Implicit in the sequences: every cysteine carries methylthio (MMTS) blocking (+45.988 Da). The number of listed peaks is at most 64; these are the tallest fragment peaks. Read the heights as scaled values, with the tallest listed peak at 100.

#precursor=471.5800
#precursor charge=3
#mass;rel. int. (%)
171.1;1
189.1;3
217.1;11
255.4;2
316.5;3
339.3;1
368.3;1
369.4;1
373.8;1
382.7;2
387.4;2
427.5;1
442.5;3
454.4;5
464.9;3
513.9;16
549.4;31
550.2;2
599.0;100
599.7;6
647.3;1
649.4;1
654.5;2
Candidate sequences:
#1 SEVAPLEDAKPEK, 90%
Modifications: none
Elemental formula: C61H101N15O23
Theoretical neutral mass: 1411.7195 Da
Precursor mass error: -0.9 ppm
Explained intensity: 83%
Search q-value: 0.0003
Protein: ATP synthase subunit gamma (BEMITA_LOCUS2907, A0A9P0A374)
Order not fixed by the main ion series: S1-E2, P5-K13
Fragment matches: {"y9++": 513.9, "y10++": 549.4, "y11++": 599.0, "b2": 217.1, "b3": 316.5, "a2": 189.1}

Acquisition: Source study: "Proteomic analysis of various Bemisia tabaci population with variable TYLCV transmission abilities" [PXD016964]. Source species: Bemisia tabaci. Sample details: material: whole adult insects; medium: cotton seedlings. Proteins were cut into peptides with trypsin. Acquisition instrument: LTQ Orbitrap Velos. Expect fragment mass errors of up to 0.5 m/z.